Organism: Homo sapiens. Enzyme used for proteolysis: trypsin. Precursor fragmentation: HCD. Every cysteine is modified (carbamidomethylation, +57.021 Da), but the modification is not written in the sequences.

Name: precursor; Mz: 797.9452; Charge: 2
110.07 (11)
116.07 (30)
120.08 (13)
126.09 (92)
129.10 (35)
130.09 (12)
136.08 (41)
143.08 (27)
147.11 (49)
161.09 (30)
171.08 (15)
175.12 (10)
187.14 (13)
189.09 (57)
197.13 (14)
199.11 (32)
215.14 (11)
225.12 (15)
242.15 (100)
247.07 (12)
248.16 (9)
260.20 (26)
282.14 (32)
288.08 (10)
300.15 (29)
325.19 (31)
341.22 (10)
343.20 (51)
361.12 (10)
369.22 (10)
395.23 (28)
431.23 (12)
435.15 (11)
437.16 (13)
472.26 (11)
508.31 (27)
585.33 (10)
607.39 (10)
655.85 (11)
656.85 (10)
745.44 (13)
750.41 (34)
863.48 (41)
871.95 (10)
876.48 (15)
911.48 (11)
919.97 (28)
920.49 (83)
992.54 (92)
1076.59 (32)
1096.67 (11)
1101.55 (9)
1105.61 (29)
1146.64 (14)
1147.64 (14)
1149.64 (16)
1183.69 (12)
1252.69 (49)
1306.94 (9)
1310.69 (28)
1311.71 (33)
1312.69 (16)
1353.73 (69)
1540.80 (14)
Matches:
- (ac)-AKTFIEINQIFTK (prob. 90%)
- AK(ac)TFIEINQIFTK (prob. 5%)
Positional isomers that this scan does not fully resolve.
Theoretical neutral mass: 1593.8766 Da
Error: -0.5 ppm
Matched intensity: 42%
Bonds covered: 10 of 12
Observed mass: 1593.876 Da
Ion assignments (best match): 120.08: immonium F, 129.10: y1-H2O, 130.09: y1-NH3, 147.11: y1, 225.12: b2-NH3, 242.15: b2, 248.16: y2, 325.19: b3-H2O, 343.20: b3, 395.23: y3, 472.26: b4-H2O, 508.31: y4, 585.33: b5-H2O, 750.41: y6, 863.48: y7, 992.54: y8, 1105.61: y9, 1252.69: y10, 1353.73: y11